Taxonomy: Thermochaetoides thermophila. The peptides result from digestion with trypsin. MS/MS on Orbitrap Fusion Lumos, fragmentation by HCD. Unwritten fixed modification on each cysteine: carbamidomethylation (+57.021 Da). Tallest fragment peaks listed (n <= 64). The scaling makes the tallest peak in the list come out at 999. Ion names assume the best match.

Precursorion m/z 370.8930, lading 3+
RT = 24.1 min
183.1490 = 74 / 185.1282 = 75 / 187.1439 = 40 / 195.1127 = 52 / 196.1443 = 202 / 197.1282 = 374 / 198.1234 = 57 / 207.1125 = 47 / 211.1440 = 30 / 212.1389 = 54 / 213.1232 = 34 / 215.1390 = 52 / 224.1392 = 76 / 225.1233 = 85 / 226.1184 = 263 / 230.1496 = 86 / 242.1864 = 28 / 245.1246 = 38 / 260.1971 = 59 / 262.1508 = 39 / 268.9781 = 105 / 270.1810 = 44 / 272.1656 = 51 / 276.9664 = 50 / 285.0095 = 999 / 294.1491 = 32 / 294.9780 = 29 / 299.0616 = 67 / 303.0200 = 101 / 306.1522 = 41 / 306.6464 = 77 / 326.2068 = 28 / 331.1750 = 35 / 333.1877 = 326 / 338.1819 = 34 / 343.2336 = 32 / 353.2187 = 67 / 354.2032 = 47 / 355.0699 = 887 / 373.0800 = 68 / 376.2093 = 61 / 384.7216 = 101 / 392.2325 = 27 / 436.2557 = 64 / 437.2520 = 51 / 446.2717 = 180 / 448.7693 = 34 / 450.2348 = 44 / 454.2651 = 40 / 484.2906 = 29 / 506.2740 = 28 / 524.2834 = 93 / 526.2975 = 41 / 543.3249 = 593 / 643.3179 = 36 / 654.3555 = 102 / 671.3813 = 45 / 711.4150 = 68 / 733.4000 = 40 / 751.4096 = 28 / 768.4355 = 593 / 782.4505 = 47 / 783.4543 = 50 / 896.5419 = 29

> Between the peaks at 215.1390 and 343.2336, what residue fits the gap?
Subtraction gives 128.0946, which matches the residue mass of lysine (K) (128.0950).

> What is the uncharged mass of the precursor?
Mass (neutral) 1109.657 Da, computed as (m/z − 1.00728) × 3.

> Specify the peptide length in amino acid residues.
It has 10 residues.

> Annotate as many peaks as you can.
262.15 = y2 +SR | 333.19 = y3 +A | 446.27 = y4 +L | 543.32 = y5 +P | 272.17 = y5²⁺ | 671.38 = y6 +Q | 768.44 = y7 +P | 384.72 = y7²⁺ | 448.77 = y8²⁺ +K | 215.14 = b2 +LT | 343.23 = b3 +K | 245.12 = y2-NH3 | 526.30 = y5-NH3 | 654.36 = y6-NH3 | 751.41 = y7-NH3 | 376.21 = y7-NH3²⁺ | 197.13 = b2-H2O | 326.21 = b3-NH3 | 187.14 = a2 | 436.26 = int. PQPL

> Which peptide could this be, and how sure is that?
LTKPQPLASR
Assignment confidence: 99%

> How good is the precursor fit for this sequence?
m/z calculated: 370.8925. Resulting error: +1.3 ppm.